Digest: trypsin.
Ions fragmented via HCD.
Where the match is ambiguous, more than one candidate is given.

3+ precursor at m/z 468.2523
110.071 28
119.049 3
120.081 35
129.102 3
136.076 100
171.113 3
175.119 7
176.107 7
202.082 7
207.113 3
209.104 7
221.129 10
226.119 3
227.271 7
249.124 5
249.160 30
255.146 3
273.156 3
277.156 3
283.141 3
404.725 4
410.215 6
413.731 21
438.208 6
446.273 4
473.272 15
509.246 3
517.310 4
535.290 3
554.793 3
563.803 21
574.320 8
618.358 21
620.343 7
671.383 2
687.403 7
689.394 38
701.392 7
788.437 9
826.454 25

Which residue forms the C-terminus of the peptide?
R = arginine.

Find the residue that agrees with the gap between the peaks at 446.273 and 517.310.
Delta = 71.037; match: alanine (A) (residue mass 71.037).

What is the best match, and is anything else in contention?
YLGGSVHATAGTLR (near certain, 99%)

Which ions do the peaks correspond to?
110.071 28 imm. H
119.049 3 n/a
120.081 35 n/a
129.102 3 n/a
136.076 100 imm. Y
171.113 3 int LG
175.119 7 y1+
176.107 7 n/a
202.082 7 int GGS
207.113 3 n/a
209.104 7 int HA
221.129 10 n/a
226.119 3 n/a
227.271 7 n/a
249.124 5 n/a
249.160 30 a2+
255.146 3 n/a
273.156 3 n/a
277.156 3 b2+
283.141 3 n/a
404.725 4 y8-H2O++
410.215 6 n/a
413.731 21 y8++
438.208 6 n/a
446.273 4 y4+
473.272 15 n/a
509.246 3 n/a
517.310 4 y5+
535.290 3 y11++
554.793 3 y12-H2O++
563.803 21 y12++
574.320 8 n/a
618.358 21 y6+
620.343 7 y13++
671.383 2 y7-H2O+
687.403 7 n/a
689.394 38 y7+
701.392 7 n/a
788.437 9 n/a
826.454 25 y8+

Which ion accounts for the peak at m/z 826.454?
It is y8+ at m/z 826.454: the last 8 residues (HATAGTLR), charge 1+.